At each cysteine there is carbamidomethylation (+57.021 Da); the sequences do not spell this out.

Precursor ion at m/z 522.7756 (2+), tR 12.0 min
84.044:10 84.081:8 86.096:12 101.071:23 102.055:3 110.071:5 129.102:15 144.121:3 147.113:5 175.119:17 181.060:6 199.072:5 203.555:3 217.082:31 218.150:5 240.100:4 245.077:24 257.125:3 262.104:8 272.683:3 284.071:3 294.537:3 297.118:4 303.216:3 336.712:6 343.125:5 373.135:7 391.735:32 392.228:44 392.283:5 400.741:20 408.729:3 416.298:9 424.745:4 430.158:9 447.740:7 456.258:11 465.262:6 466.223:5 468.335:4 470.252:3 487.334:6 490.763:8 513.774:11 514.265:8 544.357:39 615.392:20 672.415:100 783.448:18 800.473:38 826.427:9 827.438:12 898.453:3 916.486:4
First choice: DEQGAGALKR 99%
Elemental formula: C42H73N15O16
Calculated monoisotopic mass: 1043.5360 Da
Error: +0.6 ppm
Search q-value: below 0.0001
Protein: Uncharacterized protein (TGME49_226660, S8F0Z2)
Species: Toxoplasma gondii
Neutral mass: 1043.537 Da
Residues whose order the peaks leave open: none
What each peak is:
84.044 10 E-H2O immonium
84.081 8 K-NH3 immonium
86.096 12 L/I immonium
101.071 23 Q immonium
102.055 3 E immonium
110.071 5 ?
129.102 15 ?
144.121 3 ?
147.113 5 ?
175.119 17 y1
181.060 6 ?
199.072 5 ?
203.555 3 ?
217.082 31 a2
218.150 5 ?
240.100 4 ?
245.077 24 b2
257.125 3 int. QGA
262.104 8 ?
272.683 3 y5++
284.071 3 ?
294.537 3 ?
297.118 4 ?
303.216 3 y2
336.712 6 y7++
343.125 5 ?
373.135 7 b3
391.735 32 ?
392.228 44 y8-NH3++
392.283 5 ?
400.741 20 y8++
408.729 3 ?
416.298 9 y3
424.745 4 ?
430.158 9 b4
447.740 7 ?
456.258 11 y9-H2O++
465.262 6 y9++
466.223 5 ?
468.335 4 ?
470.252 3 ?
487.334 6 y4
490.763 8 ?
513.774 11 prec-H2O++
514.265 8 prec-NH3++
544.357 39 y5
615.392 20 y6
672.415 100 y7
783.448 18 y8-NH3
800.473 38 y8
826.427 9 ?
827.438 12 ?
898.453 3 ?
916.486 4 ?

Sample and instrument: This sample is of Toxoplasma gondii ME49 origin. Conditions of this sample: strain: ME49; extract: in-gel tryptic digest. Protein digestion was performed with trypsin. MS/MS acquired on Orbitrap Eclipse.